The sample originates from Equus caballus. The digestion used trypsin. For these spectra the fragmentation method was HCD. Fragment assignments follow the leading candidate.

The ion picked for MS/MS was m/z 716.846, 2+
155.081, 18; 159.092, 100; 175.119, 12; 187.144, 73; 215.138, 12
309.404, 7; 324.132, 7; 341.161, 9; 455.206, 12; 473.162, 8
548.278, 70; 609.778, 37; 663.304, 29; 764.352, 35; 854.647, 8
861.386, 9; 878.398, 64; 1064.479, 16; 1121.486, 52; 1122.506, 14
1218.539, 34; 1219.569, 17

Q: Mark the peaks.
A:
int. PG 155.08
imm. W 159.09
y1+ 175.12
a2+ 187.14
b2+ 215.14
int. PGW 341.16
int. PGWN 455.21
y5+ 548.28
y11++ 609.78
y6+ 663.30
y7+ 764.35
y8+ 878.40
y9+ 1064.48
y10+ 1121.49
y11+ 1218.54

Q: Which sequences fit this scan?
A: TLPGWNTDTSNAR (firm)

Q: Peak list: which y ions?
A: y1, y5, y6, y7, y8, y9, y10 and y11.